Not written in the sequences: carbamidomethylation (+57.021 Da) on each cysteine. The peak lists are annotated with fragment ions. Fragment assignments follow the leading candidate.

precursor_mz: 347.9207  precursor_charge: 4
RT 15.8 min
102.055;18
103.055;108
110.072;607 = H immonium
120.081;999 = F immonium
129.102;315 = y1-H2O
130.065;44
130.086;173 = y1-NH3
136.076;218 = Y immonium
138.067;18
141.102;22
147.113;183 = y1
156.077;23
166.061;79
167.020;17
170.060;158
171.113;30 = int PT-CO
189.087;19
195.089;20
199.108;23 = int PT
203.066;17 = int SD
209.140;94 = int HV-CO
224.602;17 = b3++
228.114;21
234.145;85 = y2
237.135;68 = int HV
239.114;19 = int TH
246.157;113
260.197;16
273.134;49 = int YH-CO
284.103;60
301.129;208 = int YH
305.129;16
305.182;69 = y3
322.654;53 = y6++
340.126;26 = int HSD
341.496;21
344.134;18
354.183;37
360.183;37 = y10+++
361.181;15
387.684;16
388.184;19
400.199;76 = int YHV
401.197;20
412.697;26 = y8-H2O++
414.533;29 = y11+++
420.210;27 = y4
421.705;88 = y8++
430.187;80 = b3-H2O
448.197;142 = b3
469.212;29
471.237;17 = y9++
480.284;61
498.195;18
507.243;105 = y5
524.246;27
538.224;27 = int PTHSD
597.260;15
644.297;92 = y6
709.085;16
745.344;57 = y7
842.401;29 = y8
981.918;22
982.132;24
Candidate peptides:
1) FYHVPTHSDASK | high
PTMs: none | Molecular formula: C63H89N17O19 | Theoretical neutral mass: 1387.6521 Da | Precursor error: +1.2 ppm | Source protein: PDZ and LIM domain protein 5 (PDLIM5, Q96HC4) | Residues: 250-261 | Organism: Homo sapiens

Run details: The biological source of the sample is Homo sapiens. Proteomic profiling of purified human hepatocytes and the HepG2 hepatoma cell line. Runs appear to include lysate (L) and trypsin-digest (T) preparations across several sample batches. Sample conditions: method: Q Exactive, LC-MS/MS. MS2 fragmentation method: HCD.